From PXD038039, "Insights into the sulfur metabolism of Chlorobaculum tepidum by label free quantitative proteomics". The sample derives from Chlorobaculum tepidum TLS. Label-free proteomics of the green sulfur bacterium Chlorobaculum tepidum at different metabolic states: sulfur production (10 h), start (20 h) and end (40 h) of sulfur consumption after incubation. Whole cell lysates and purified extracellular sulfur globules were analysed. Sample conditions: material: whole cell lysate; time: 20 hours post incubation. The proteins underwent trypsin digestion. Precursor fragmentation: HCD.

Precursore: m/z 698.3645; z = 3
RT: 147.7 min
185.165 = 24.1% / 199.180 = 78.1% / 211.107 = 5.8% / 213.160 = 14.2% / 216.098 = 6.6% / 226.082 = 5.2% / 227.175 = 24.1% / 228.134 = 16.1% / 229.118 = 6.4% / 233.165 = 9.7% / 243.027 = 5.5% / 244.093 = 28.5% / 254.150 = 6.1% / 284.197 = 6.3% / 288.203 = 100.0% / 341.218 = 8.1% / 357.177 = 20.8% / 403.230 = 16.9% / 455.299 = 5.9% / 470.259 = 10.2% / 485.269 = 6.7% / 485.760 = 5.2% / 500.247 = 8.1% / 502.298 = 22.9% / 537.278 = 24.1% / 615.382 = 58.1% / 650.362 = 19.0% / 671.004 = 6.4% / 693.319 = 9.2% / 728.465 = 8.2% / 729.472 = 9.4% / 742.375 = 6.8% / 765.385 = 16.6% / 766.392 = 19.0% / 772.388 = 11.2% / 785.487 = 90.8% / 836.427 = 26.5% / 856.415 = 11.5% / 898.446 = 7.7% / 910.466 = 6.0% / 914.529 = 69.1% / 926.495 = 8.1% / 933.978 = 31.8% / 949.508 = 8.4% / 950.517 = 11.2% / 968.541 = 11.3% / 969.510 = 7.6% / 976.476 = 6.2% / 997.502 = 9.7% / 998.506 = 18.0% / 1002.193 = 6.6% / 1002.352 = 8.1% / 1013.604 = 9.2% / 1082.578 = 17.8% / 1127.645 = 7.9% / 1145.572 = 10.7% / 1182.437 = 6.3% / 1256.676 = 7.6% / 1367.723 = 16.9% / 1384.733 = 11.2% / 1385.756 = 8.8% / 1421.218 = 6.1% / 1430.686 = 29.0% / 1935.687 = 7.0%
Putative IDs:
1. VQGSTRPDGVFLADIGSFAR [90%]
Error: +0.7 ppm
Backbone bonds with an ion: 8 of 19
Source protein: N-acetylmuramoyl-L-alanine amidase (amiB, Q8KGB4)
Location: 17-36
Organism: Chlorobaculum tepidum
Peak assignments: 537.278 -> y5; 650.362 -> y6; 765.385 -> y7; 836.427 -> y8; 949.508 -> y9; 228.134 -> b2; 898.446 -> b9; 997.502 -> b10; 211.107 -> b2-NH3; 969.510 -> a10
Likely co-fragmented peptide: IINELKQENVEGIIVDLR, 3+, precursor 699.06. Ions: 227.175 -> b2; 288.203 -> y2; 341.218 -> b3; 403.230 -> y3; 470.259 -> b4; 502.298 -> y4; 615.382 -> y5; 728.465 -> y6; 785.487 -> y7; 914.529 -> y8; 968.541 -> b8; 1013.604 -> y9; 1082.578 -> b9; 1127.645 -> y10; 1256.676 -> y11; 1367.723 -> b12; 1384.733 -> y12